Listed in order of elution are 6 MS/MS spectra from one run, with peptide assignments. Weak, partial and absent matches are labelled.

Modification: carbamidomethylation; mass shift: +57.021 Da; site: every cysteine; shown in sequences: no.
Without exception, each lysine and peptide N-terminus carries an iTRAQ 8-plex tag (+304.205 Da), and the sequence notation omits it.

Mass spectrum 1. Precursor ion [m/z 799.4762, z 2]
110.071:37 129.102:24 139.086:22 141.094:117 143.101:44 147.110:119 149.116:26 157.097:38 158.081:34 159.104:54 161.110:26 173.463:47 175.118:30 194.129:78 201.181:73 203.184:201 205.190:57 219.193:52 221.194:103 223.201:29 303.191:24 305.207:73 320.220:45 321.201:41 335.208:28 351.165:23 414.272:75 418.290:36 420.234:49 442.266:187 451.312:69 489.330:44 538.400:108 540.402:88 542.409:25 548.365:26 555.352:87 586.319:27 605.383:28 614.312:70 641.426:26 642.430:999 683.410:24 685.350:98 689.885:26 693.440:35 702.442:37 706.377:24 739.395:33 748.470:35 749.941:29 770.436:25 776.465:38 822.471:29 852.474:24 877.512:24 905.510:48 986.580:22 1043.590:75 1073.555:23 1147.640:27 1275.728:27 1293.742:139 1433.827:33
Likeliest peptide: DGHALPPGPK as its M+1 isotope
Probability correct: 80%
Other possibilities: something unlisted (confidence 20%)
What each peak is:
110.071 37 Imm-H
129.102 24 ?
139.086 22 ?
141.094 117 ?
143.101 44 ?
147.110 119 ?
149.116 26 ?
157.097 38 ?
158.081 34 ?
159.104 54 ?
161.110 26 ?
173.463 47 ?
175.118 30 ?
194.129 78 ?
201.181 73 ?
203.184 201 ?
205.190 57 ?
219.193 52 ?
221.194 103 ?
223.201 29 ?
303.191 24 ?
305.207 73 tag ion
320.220 45 ?
321.201 41 ?
335.208 28 ?
351.165 23 ?
414.272 75 ?
418.290 36 ?
420.234 49 b1
442.266 187 ?
451.312 69 y1
489.330 44 ?
538.400 108 ?
540.402 88 ?
542.409 25 ?
548.365 26 y2
555.352 87 ?
586.319 27 a3
605.383 28 y3
614.312 70 b3
641.426 26 ?
642.430 999 ?
683.410 24 ?
685.350 98 b4
689.885 26 ?
693.440 35 ?
702.442 37 y4
706.377 24 ?
739.395 33 ?
748.470 35 ?
749.941 29 ?
770.436 25 ?
776.465 38 ?
822.471 29 ?
852.474 24 ?
877.512 24 ?
905.510 48 ?
986.580 22 ?
1043.590 75 ?
1073.555 23 ?
1147.640 27 ?
1275.728 27 ?
1293.742 139 ?
1433.827 33 ?

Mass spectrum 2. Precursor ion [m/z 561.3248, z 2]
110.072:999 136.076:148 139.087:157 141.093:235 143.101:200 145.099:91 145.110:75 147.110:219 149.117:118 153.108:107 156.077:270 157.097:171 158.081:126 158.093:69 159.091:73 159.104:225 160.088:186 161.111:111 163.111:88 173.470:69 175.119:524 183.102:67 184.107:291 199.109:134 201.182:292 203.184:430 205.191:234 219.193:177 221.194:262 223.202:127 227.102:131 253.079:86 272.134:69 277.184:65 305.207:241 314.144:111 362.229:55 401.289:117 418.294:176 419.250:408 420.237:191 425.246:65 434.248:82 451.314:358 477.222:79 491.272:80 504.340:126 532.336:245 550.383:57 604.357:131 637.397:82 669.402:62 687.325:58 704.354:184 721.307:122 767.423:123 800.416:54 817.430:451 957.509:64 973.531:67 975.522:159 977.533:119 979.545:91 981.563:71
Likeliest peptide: LNLGMNR
Probability correct: 65%
Other possibilities: something unlisted (confidence 35%)
What each peak is:
110.072 999 ?
136.076 148 ?
139.087 157 ?
141.093 235 ?
143.101 200 ?
145.099 91 ?
145.110 75 ?
147.110 219 ?
149.117 118 ?
153.108 107 ?
156.077 270 ?
157.097 171 ?
158.081 126 ?
158.093 69 y1-NH3
159.091 73 ?
159.104 225 ?
160.088 186 ?
161.111 111 ?
163.111 88 ?
173.470 69 ?
175.119 524 y1
183.102 67 ?
184.107 291 ?
199.109 134 ?
201.182 292 ?
203.184 430 ?
205.191 234 ?
219.193 177 ?
221.194 262 ?
223.202 127 ?
227.102 131 ?
253.079 86 ?
272.134 69 y2-NH3
277.184 65 ?
305.207 241 ?
314.144 111 ?
362.229 55 ?
401.289 117 ?
418.294 176 b1
419.250 408 ?
420.237 191 ?
425.246 65 ?
434.248 82 ?
451.314 358 ?
477.222 79 y4
491.272 80 ?
504.340 126 a2
532.336 245 b2
550.383 57 ?
604.357 131 ?
637.397 82 ?
669.402 62 ?
687.325 58 y6-NH3
704.354 184 y6
721.307 122 ?
767.423 123 ?
800.416 54 ?
817.430 451 ?
957.509 64 ?
973.531 67 ?
975.522 159 ?
977.533 119 ?
979.545 91 ?
981.563 71 ?

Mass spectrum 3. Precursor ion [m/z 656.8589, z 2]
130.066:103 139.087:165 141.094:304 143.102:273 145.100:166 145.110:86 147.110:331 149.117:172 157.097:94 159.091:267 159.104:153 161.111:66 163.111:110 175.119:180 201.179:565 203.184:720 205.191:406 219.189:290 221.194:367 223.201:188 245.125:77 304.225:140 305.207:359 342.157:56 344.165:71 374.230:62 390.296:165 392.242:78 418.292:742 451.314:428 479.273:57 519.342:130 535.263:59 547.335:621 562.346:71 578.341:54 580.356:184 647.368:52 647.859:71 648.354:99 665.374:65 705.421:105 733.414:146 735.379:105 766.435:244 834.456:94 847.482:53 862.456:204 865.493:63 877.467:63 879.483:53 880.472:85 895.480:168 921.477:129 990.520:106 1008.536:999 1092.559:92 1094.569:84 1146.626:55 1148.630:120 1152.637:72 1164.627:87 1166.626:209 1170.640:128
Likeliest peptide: SSVSLSWSR
Probability correct: 90%
Other possibilities: none found
Residues the ladder does not order: W7-S8
What each peak is:
130.066 103 ?
139.087 165 ?
141.094 304 ?
143.102 273 ?
145.100 166 ?
145.110 86 ?
147.110 331 ?
149.117 172 ?
157.097 94 ?
159.091 267 Imm-W
159.104 153 ?
161.111 66 ?
163.111 110 ?
175.119 180 y1
201.179 565 ?
203.184 720 ?
205.191 406 ?
219.189 290 ?
221.194 367 ?
223.201 188 ?
245.125 77 y2-NH3
304.225 140 ?
305.207 359 ?
342.157 56 ?
344.165 71 ?
374.230 62 ?
390.296 165 ?
392.242 78 b1
418.292 742 ?
451.314 428 ?
479.273 57 b2
519.342 130 ?
535.263 59 y4
547.335 621 ?
562.346 71 ?
578.341 54 b3
580.356 184 ?
647.368 52 b4-H2O
647.859 71 precursor-H2O²⁺
648.354 99 y5
665.374 65 b4
705.421 105 ?
733.414 146 ?
735.379 105 y6
766.435 244 ?
834.456 94 y7
847.482 53 b6-H2O
862.456 204 ?
865.493 63 b6
877.467 63 ?
879.483 53 ?
880.472 85 ?
895.480 168 ?
921.477 129 y8
990.520 106 ?
1008.536 999 ?
1092.559 92 ?
1094.569 84 ?
1146.626 55 ?
1148.630 120 ?
1152.637 72 ?
1164.627 87 ?
1166.626 209 ?
1170.640 128 ?

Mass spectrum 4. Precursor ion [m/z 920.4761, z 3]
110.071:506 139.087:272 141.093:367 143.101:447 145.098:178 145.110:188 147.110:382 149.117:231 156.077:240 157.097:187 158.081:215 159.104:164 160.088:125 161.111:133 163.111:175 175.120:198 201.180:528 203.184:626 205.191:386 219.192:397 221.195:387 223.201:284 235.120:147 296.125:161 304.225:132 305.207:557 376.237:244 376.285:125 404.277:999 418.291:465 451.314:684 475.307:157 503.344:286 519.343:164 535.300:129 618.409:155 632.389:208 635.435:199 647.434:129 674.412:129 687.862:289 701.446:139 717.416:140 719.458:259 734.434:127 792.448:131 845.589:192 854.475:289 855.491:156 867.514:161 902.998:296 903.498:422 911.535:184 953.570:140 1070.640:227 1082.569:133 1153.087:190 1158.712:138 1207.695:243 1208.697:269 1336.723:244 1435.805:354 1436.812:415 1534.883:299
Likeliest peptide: AVNQYGM(ox)SDPSEPSEPIALK as its M+2 isotope
Probability correct: 40%
Other possibilities: something unlisted (confidence 60%)
What each peak is:
110.071 506 ?
139.087 272 ?
141.093 367 ?
143.101 447 ?
145.098 178 ?
145.110 188 ?
147.110 382 ?
149.117 231 ?
156.077 240 ?
157.097 187 ?
158.081 215 ?
159.104 164 ?
160.088 125 ?
161.111 133 ?
163.111 175 ?
175.120 198 ?
201.180 528 ?
203.184 626 ?
205.191 386 ?
219.192 397 ?
221.195 387 ?
223.201 284 ?
235.120 147 ?
296.125 161 ?
304.225 132 ?
305.207 557 ?
376.237 244 ?
376.285 125 ?
404.277 999 ?
418.291 465 ?
451.314 684 y1
475.307 157 ?
503.344 286 ?
519.343 164 ?
535.300 129 ?
618.409 155 y3-NH3
632.389 208 ?
635.435 199 y3
647.434 129 ?
674.412 129 ?
687.862 289 ?
701.446 139 ?
717.416 140 b4
719.458 259 ?
734.434 127 ?
792.448 131 ?
845.589 192 y5
854.475 289 ?
855.491 156 ?
867.514 161 ?
902.998 296 ?
903.498 422 ?
911.535 184 ?
953.570 140 ?
1070.640 227 ?
1082.569 133 ?
1153.087 190 ?
1158.712 138 y8
1207.695 243 ?
1208.697 269 ?
1336.723 244 ?
1435.805 354 ?
1436.812 415 ?
1534.883 299 ?

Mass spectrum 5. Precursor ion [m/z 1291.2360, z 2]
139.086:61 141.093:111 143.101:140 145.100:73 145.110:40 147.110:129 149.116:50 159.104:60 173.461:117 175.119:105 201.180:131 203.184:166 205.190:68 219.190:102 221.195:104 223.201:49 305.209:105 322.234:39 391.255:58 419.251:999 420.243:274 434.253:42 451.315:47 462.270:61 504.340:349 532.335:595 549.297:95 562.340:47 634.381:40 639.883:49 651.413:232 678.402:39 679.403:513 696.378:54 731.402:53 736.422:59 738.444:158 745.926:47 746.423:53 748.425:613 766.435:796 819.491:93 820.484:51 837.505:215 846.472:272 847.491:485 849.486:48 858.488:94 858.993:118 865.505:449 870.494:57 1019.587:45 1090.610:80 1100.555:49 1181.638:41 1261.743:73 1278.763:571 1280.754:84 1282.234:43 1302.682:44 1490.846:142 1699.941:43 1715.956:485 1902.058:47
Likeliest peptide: NLFSVPGAPDKPTVSSVTR as its M+1 isotope
Probability correct: 99%
Other possibilities: none found
Residues the ladder does not order: P6-G7, P9-D10, P12-V14, S16-T18
What each peak is:
139.086 61 ?
141.093 111 ?
143.101 140 ?
145.100 73 ?
145.110 40 ?
147.110 129 ?
149.116 50 ?
159.104 60 ?
173.461 117 ?
175.119 105 y1
201.180 131 ?
203.184 166 ?
205.190 68 ?
219.190 102 ?
221.195 104 ?
223.201 49 ?
305.209 105 tag ion
322.234 39 ?
391.255 58 a1
419.251 999 b1
420.243 274 ?
434.253 42 ?
451.315 47 ?
462.270 61 y4
504.340 349 a2
532.335 595 b2
549.297 95 y5
562.340 47 ?
634.381 40 ?
639.883 49 y9²⁺
651.413 232 a3
678.402 39 ?
679.403 513 b3
696.378 54 ?
731.402 53 y7-H2O
736.422 59 ?
738.444 158 a4
745.926 47 y11²⁺
746.423 53 y11²⁺ 13C
748.425 613 b4-H2O
766.435 796 b4
819.491 93 ?
820.484 51 ?
837.505 215 a5
846.472 272 y8
847.491 485 b5-H2O
849.486 48 y14-H2O²⁺
858.488 94 y14²⁺
858.993 118 b11-H2O²⁺
865.505 449 b5
870.494 57 internal PGAPDK
1019.587 45 b7
1090.610 80 b8
1100.555 49 ?
1181.638 41 ?
1261.743 73 y9-NH3
1278.763 571 y9
1280.754 84 ?
1282.234 43 precursor-NH3²⁺
1302.682 44 b10
1490.846 142 y11
1699.941 43 ?
1715.956 485 y14
1902.058 47 y16

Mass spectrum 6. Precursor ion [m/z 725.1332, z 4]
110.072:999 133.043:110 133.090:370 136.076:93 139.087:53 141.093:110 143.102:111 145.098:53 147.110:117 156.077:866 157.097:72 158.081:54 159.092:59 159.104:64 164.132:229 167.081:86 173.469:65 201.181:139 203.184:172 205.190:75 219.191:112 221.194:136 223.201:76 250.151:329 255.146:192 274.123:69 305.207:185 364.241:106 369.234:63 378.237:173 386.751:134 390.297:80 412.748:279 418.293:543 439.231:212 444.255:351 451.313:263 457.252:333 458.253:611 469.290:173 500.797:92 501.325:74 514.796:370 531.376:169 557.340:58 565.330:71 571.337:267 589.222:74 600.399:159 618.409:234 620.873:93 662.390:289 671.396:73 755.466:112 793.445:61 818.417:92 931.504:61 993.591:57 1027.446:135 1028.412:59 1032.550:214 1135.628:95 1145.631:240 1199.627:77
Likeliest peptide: LLSHCLLVTLAAHHPDDFNPSVH
Probability correct: 99%
Other possibilities: none found
Residues the ladder does not order: L10-H14, P15-N19, P20-S21
What each peak is:
110.072 999 Imm-H
133.043 110 Imm-C(cam)
133.090 370 ?
136.076 93 ?
139.087 53 ?
141.093 110 ?
143.102 111 ?
145.098 53 ?
147.110 117 ?
156.077 866 y1
157.097 72 ?
158.081 54 ?
159.092 59 ?
159.104 64 ?
164.132 229 ?
167.081 86 ?
173.469 65 ?
201.181 139 ?
203.184 172 ?
205.190 75 ?
219.191 112 ?
221.194 136 ?
223.201 76 ?
250.151 329 ?
255.146 192 y2
274.123 69 internal CL
305.207 185 ?
364.241 106 ?
369.234 63 b4-H2O²⁺
378.237 173 b4²⁺
386.751 134 ?
390.297 80 a1
412.748 279 ?
418.293 543 b1
439.231 212 y4
444.255 351 ?
451.313 263 ?
457.252 333 ?
458.253 611 b5²⁺
469.290 173 ?
500.797 92 ?
501.325 74 ?
514.796 370 b6²⁺
531.376 169 b2
557.340 58 ?
565.330 71 ?
571.337 267 b7²⁺
589.222 74 internal PDDFN
600.399 159 b3-H2O
618.409 234 b3
620.873 93 b8²⁺
662.390 289 b9-H2O²⁺
671.396 73 b9²⁺
755.466 112 b4
793.445 61 ?
818.417 92 ?
931.504 61 ?
993.591 57 ?
1027.446 135 y9
1028.412 59 ?
1032.550 214 ?
1135.628 95 ?
1145.631 240 ?
1199.627 77 ?

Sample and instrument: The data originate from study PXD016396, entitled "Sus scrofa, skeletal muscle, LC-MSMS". The origin of the sample is Sus scrofa domesticus. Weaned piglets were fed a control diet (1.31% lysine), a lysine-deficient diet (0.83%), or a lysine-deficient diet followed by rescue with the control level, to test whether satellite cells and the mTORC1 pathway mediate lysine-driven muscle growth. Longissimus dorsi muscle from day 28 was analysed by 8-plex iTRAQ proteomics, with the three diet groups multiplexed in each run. Enzyme used for proteolysis: trypsin. Peptides were fragmented with HCD and the spectra were recorded on Orbitrap Fusion.